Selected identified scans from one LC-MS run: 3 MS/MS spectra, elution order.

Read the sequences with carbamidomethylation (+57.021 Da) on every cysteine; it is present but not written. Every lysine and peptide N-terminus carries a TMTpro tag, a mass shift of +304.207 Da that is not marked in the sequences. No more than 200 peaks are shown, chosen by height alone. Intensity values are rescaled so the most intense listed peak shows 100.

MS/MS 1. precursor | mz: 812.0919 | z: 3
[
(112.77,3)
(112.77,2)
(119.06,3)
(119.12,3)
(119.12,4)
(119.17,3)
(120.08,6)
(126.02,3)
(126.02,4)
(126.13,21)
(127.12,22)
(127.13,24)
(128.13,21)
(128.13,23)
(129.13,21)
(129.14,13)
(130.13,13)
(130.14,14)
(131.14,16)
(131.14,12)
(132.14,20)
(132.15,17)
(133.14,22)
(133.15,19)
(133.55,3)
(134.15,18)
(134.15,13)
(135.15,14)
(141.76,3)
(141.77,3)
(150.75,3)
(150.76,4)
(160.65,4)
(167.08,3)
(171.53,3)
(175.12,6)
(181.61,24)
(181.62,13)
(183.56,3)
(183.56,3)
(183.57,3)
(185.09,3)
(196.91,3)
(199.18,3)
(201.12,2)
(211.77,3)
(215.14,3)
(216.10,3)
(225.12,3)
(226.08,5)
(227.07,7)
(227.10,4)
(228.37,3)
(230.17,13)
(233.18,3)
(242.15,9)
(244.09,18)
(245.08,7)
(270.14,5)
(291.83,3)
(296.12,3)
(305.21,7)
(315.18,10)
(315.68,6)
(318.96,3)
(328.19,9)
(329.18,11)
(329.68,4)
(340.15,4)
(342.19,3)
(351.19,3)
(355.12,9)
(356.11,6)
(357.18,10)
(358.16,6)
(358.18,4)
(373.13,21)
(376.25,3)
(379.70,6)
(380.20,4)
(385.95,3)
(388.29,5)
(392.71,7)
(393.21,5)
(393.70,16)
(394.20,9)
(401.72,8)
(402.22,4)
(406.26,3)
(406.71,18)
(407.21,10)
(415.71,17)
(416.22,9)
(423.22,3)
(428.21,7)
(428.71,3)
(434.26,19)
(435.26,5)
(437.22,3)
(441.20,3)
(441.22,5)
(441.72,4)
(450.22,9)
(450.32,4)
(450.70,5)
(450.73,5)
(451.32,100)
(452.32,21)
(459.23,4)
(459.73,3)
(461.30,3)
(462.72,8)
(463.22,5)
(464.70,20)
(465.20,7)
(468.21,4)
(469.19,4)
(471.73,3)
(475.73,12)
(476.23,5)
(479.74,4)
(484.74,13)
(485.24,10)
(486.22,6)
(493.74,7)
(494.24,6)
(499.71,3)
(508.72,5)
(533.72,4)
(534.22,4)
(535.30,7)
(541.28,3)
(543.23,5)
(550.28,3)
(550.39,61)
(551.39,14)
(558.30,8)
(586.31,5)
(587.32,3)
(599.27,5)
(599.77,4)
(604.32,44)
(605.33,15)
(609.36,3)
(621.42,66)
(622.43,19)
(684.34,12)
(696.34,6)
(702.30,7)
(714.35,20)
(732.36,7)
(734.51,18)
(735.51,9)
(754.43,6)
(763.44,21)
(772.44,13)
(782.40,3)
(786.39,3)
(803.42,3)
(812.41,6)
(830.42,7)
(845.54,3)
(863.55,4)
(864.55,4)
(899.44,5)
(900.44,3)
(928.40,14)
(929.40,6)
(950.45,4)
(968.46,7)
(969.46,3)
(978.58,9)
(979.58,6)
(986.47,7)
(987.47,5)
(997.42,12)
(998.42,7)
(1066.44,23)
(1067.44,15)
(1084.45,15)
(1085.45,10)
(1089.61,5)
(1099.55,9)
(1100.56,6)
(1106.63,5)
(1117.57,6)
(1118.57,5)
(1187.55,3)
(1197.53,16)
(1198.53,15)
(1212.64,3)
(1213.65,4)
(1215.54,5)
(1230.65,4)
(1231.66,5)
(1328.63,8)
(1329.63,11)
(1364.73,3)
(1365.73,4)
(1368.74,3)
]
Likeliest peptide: ETS[Phospho]PESSLIQDEIAVK
Chance of being right: 0.98
Alternatives: none found
PTMs: phosphorylation on S3 | Explained intensity: 57%
Ion assignments: 126.13 reporter, 127.12 reporter, 127.13 reporter, 128.13 reporter, 128.13 reporter, 129.13 reporter, 129.14 reporter, 130.13 reporter, 130.14 reporter, 131.14 reporter, 131.14 reporter, 132.14 reporter, 132.15 reporter, 133.14 reporter, 133.15 reporter, 134.15 reporter, 134.15 reporter, 135.15 reporter, 201.12 int(SL), 216.10 int(QD-CO), 227.07 int(DE-H2O), 227.10 int(PE), 242.15 int(IQ), 244.09 int(QD), 245.08 int(DE), 305.21 whole tag, 340.15 int(DEI-H2O), 355.12 int(QDE-H2O), 357.18 int(IQD), 358.16 int(DEI), 358.18 int(IQD) isotope, 373.13 int(QDE), 406.26 a1, 434.26 b1, 435.26 b1 isotope, 451.32 y1, 452.32 y1 isotope, 486.22 int(IQDE), 535.30 b2, 550.39 y2, 551.39 y2 isotope, 604.32 b3-H3PO4, 605.33 b3-H3PO4 isotope, 621.42 y3, 622.43 y3 isotope, 702.30 b3, 734.51 y4, 735.51 y4 isotope, 830.42 b5-H3PO4, 845.54 y5-H2O, 863.55 y5, 864.55 y5 isotope, 928.40 b5, 929.40 b5 isotope, 978.58 y6, 979.58 y6 isotope, 997.42 b6-H2O, 998.42 b6-H2O isotope, 1084.45 b7-H2O, 1085.45 b7-H2O isotope, 1089.61 y7-NH3, 1106.63 y7, 1117.57 b8-H3PO4, 1118.57 b8-H3PO4 isotope, 1187.55 a8, 1197.53 b8-H2O, 1198.53 b8-H2O isotope, 1215.54 b8, 1230.65 b9-H3PO4, 1231.66 b9-H3PO4 isotope, 1328.63 b9, 1329.63 b9 isotope

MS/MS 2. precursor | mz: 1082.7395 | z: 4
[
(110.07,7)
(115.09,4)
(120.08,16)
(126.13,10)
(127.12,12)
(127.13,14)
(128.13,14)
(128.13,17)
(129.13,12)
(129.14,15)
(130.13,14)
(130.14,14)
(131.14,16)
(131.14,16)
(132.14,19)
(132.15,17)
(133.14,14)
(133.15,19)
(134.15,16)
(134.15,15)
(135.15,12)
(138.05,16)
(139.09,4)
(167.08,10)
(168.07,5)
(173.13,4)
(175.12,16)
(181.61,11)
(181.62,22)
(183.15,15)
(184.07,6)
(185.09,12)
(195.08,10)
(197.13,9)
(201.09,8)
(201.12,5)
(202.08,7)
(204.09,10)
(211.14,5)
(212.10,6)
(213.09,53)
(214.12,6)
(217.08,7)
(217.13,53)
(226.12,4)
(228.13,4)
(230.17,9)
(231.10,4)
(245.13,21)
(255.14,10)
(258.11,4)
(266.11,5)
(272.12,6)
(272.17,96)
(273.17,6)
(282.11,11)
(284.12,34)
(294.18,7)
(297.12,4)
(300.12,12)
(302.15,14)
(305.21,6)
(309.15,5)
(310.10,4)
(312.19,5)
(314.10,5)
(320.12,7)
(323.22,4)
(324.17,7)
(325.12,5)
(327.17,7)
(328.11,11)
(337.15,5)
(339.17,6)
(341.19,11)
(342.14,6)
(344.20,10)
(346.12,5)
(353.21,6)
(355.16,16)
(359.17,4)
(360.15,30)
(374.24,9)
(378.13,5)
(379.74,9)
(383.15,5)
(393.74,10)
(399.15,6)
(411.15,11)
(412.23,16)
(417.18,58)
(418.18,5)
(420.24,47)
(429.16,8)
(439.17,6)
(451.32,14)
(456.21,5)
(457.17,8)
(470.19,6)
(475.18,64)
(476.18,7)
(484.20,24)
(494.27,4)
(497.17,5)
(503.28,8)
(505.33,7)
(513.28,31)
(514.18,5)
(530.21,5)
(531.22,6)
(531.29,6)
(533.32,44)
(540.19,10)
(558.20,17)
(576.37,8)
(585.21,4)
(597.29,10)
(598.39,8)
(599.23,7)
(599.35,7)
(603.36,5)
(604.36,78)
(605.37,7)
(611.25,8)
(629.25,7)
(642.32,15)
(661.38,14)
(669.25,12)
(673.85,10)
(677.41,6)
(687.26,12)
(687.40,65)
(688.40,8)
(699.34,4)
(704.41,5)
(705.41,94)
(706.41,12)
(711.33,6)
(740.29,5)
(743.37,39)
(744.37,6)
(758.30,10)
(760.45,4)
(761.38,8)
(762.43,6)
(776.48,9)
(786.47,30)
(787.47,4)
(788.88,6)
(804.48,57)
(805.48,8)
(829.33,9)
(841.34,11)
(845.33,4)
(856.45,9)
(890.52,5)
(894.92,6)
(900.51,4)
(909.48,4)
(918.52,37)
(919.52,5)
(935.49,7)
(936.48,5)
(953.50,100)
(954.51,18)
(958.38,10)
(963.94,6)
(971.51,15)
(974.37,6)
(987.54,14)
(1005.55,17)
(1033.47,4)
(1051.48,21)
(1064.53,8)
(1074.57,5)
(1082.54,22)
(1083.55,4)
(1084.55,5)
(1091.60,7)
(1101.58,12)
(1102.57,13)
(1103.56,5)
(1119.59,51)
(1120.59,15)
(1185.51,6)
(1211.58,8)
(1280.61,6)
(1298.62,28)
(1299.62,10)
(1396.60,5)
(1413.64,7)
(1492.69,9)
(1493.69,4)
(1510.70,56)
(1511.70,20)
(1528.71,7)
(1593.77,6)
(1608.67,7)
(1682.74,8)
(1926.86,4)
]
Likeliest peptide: DLATVNSNPFDDPDAAELNPFGDPDSEEPITETAS[Phospho]PR
Chance of being right: 0.99
Alternatives: none found
PTMs: phosphorylation on S35 | Explained intensity: 79%
Ion assignments: 120.08 immonium F, 126.13 reporter, 127.12 reporter, 127.13 reporter, 128.13 reporter, 128.13 reporter, 129.13 reporter, 129.14 reporter, 130.13 reporter, 130.14 reporter, 131.14 reporter, 131.14 reporter, 132.14 reporter, 132.15 reporter, 133.14 reporter, 133.15 reporter, 134.15 reporter, 134.15 reporter, 135.15 reporter, 173.13 int(TV-CO), 175.12 y1, 183.15 int(PI-CO), 184.07 int(NS-H2O), 185.09 int(DP-CO), 201.09 int(AE), 201.12 int(TV), 202.08 int(NS), 211.14 int(PI), 212.10 int(NP), 213.09 int(DP), 214.12 int(VN), 217.08 int(SE), 217.13 int(PF-CO), 228.13 int(LN), 231.10 int(TE), 245.13 int(PF), 255.14 y2-NH3, 258.11 int(DAA), 272.12 int(AAE), 272.17 y2, 273.17 y2 isotope, 282.11 int(PDS-H2O), 284.12 int(PDA), 294.18 int(PIT-H2O), 297.12 y5-H2O²⁺, 300.12 int(PDS), 302.15 int(PFG), 305.21 whole tag, 312.19 int(PIT), 320.12 int(FGD), 328.11 int(DDP), 341.19 y3-H3PO4, 346.12 int(SEE), 355.16 int(PDAA), 359.17 int(NPF), 360.15 int(PFD), 378.13 int(FDD), 399.15 int(DPDA), 412.23 y4-H3PO4, 417.18 int(PFGD), 418.18 int(PFGD) isotope, 420.24 b1, 429.16 int(PDSE), 439.17 y3, 475.18 int(PFDD), 476.18 int(PFDD) isotope, 484.20 int(PDAAE), 505.33 a2, 513.28 y5-H3PO4, 533.32 b2, 558.20 int(PDSEE), 576.37 a3, 597.29 int(PDAAEL), 604.36 b3, 605.37 b3 isotope, 611.25 y5, 629.25 int(PFGDPD), 642.32 y6-H3PO4, 677.41 a4, 687.26 int(PFDDPD), 687.40 b4-H2O, 688.40 b4-H2O isotope, 705.41 b4, 706.41 b4 isotope, 740.29 y6, 743.37 y7-H3PO4, 744.37 y7-H3PO4 isotope, 776.48 a5, 786.47 b5-H2O, 787.47 b5-H2O isotope, 804.48 b5, 805.48 b5 isotope, 841.34 y7, 856.45 y8-H3PO4, 890.52 a6, 900.51 b6-H2O, 918.52 b6, 919.52 b6 isotope, 953.50 y9-H3PO4, 954.51 y9-H3PO4 isotope, 963.94 y18-H3PO4²⁺, 987.54 b7-H2O, 1005.55 b7, 1033.47 y9-H2O, 1051.48 y9, 1091.60 a8, 1101.58 b8-H2O, 1102.57 b8-NH3, 1103.56 b8-NH3 isotope, 1119.59 b8, 1120.59 b8 isotope, 1211.58 y11-H3PO4, 1298.62 y12-H3PO4, 1299.62 y12-H3PO4 isotope, 1396.60 y12, 1413.64 y13-H3PO4, 1510.70 y14-H3PO4, 1511.70 y14-H3PO4 isotope, 1593.77 b12, 1608.67 y14, 1682.74 y16-H3PO4, 1926.86 y18-H3PO4

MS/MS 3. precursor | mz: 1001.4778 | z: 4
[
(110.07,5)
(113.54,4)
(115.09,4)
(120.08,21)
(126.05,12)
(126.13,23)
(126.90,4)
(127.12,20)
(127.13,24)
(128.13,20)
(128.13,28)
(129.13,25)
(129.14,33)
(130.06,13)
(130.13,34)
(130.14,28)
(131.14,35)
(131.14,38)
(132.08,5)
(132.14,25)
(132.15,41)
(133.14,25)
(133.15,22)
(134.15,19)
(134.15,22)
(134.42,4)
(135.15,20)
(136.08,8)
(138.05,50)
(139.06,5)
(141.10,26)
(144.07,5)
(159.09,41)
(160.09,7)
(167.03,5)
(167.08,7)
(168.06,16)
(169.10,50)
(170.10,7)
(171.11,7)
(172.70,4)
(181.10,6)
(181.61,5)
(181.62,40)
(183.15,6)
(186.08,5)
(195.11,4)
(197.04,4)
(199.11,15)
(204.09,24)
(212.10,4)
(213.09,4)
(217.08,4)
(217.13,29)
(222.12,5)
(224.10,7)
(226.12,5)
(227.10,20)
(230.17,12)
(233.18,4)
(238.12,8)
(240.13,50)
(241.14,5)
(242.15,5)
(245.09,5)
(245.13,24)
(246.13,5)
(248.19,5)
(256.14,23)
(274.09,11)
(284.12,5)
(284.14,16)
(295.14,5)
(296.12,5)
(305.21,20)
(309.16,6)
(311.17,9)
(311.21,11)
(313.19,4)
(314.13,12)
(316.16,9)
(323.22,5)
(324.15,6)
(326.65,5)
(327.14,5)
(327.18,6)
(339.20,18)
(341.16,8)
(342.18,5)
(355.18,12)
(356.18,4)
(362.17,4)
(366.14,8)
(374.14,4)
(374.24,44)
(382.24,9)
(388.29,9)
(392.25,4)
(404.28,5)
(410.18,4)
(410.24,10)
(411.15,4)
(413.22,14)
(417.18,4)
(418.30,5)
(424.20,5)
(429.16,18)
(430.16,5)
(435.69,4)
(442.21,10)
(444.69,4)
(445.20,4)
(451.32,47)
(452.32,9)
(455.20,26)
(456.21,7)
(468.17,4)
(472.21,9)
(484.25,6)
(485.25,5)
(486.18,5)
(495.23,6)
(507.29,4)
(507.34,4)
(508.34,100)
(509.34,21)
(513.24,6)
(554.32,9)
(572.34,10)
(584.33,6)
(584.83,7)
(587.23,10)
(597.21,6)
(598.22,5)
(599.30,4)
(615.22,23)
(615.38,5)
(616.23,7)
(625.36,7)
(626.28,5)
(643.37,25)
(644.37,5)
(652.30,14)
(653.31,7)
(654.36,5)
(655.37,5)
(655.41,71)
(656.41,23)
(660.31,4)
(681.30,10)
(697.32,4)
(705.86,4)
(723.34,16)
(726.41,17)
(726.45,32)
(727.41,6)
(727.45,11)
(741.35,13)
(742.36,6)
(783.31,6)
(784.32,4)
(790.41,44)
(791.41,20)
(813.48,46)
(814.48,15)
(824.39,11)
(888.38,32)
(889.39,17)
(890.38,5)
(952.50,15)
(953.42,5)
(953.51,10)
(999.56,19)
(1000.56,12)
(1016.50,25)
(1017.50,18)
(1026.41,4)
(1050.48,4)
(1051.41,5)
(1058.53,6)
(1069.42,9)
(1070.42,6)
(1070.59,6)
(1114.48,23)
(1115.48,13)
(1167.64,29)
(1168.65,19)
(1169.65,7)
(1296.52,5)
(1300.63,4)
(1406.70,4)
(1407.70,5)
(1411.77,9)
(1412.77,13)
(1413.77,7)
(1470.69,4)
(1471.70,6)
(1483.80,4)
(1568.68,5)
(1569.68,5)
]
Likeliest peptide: S[Phospho]PTAM[Oxidation]PEPWGNPTDDGEPAAVAPFPAWSAFGK
Chance of being right: 0.90
Alternatives: none found
PTMs: phosphorylation on S1 and oxidation on M5 | Explained intensity: 65%
Ion assignments: 120.08 immonium F, 126.13 reporter, 127.12 reporter, 127.13 reporter, 128.13 reporter, 128.13 reporter, 129.13 reporter, 129.14 reporter, 130.13 reporter, 130.14 reporter, 131.14 reporter, 131.14 reporter, 132.14 reporter, 132.15 reporter, 133.14 reporter, 133.15 reporter, 134.15 reporter, 134.15 reporter, 135.15 reporter, 159.09 immonium W, 160.09 immonium W isotope, 240.13 int(PAA), 241.14 int(PAA) isotope, 242.15 int(AAV), 284.12 int(GEP), 296.12 int(PTD-H2O), 305.21 whole tag, 313.19 int(AAVA), 314.13 int(PTD), 316.16 int(APF), 324.15 int(PEP), 339.20 int(PAAV), 341.16 int(PWG), 342.18 int(PFP), 355.18 int(PAW), 356.18 int(PAW) isotope, 374.14 int(M[Oxidation]PE), 410.24 int(PAAVA), 413.22 int(APFP), 417.18 int(PTAM[Oxidation]), 429.16 int(PTDD), 430.16 int(PTDD) isotope, 442.21 int(PAWS), 451.32 y1, 452.32 y1 isotope, 455.20 int(PWGN), 456.21 int(PWGN) isotope, 472.21 b1, 486.18 int(PTDDG), 507.29 int(PAAVAP), 508.34 y2, 509.34 y2 isotope, 513.24 int(PAWSA), 572.34 b3-H3PO4, 584.33 y8²⁺, 584.83 y8²⁺ isotope, 599.30 int(PFPAW), 615.22 int(PTDDGE), 616.23 int(PTDDGE) isotope, 643.37 b4-H3PO4, 644.37 b4-H3PO4 isotope, 652.30 b3-H2O, 653.31 int(PWGNPT), 655.41 y3, 656.41 y3 isotope, 660.31 int(PAWSAF), 681.30 int(PEPWGN), 723.34 b4-H2O, 726.45 y4, 727.45 y4 isotope, 741.35 b4, 742.36 b4 isotope, 790.41 b5-H3PO4, 791.41 b5-H3PO4 isotope, 813.48 y5, 814.48 y5 isotope, 824.39 b5-CH4SO, 888.38 b5, 889.39 b5 isotope, 890.38 b5 2nd isotope, 999.56 y6, 1000.56 y6 isotope, 1016.50 b7-H3PO4, 1017.50 b7-H3PO4 isotope, 1050.48 b7-CH4SO, 1070.59 y7, 1114.48 b7, 1115.48 b7 isotope, 1167.64 y8, 1168.65 y8 isotope, 1169.65 y8 2nd isotope, 1411.77 y10, 1412.77 y10 isotope, 1413.77 y10 2nd isotope, 1470.69 b11-H3PO4, 1471.70 b11-H3PO4 isotope, 1568.68 b11, 1569.68 b11 isotope

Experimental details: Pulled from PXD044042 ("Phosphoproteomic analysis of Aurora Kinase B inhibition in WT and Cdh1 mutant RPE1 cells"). The specimen is from Homo sapiens. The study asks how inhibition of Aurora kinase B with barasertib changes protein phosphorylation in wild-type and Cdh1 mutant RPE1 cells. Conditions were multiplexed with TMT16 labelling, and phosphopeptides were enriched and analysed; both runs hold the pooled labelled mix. Sample details: strain: RPE1; material: cells; tmt mix: wild type and Cdh1 mutant, barasertib and untreated. Proteins were cut into peptides with trypsin. Acquisition: HCD on Orbitrap Eclipse.